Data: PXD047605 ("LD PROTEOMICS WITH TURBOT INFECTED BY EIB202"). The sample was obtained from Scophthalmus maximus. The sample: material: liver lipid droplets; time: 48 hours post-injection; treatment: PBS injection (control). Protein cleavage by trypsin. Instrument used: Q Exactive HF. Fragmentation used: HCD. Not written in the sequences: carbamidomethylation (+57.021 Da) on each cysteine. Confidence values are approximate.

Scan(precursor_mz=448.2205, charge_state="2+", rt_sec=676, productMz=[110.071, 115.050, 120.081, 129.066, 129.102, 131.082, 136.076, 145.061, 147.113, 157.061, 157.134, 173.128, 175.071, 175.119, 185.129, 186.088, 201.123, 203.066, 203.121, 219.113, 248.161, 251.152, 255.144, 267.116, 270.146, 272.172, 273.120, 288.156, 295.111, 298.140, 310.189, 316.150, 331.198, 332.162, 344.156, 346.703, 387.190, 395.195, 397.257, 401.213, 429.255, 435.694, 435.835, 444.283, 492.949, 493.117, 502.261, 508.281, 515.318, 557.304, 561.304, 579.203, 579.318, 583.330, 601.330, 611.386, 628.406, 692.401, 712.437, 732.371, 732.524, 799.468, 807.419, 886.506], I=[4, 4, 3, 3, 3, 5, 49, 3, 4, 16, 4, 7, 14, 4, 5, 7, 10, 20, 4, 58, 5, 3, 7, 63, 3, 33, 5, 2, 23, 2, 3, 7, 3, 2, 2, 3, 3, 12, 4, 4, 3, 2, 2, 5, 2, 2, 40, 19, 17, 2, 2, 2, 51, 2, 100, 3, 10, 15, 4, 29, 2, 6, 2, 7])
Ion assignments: y1 175.119, y2 272.172, y3 401.213, y4 502.261, y5 601.330, y6 732.371, b2 295.111, y2-17 255.144, a2 267.116, int(VT-28) 173.128, int(VT) 201.123, int(MVT) 332.162, immonium Y 136.076
Proposed peptide: YMVTEPR
P(correct): 99%
Alternative assignments: none found
PTMs: none | Backbone bonds with an ion: 6 of 6 | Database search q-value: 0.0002 | Residues whose order the peaks leave open: none
Apparently also in the isolation window: SDIALM[+15.9949]TK/2 at m/z 447.73, with y1 147.113, b2 203.066, y2 248.161, b3 316.150, b4 387.190, y3 395.195, y4 508.281, y5 579.318, y6 692.401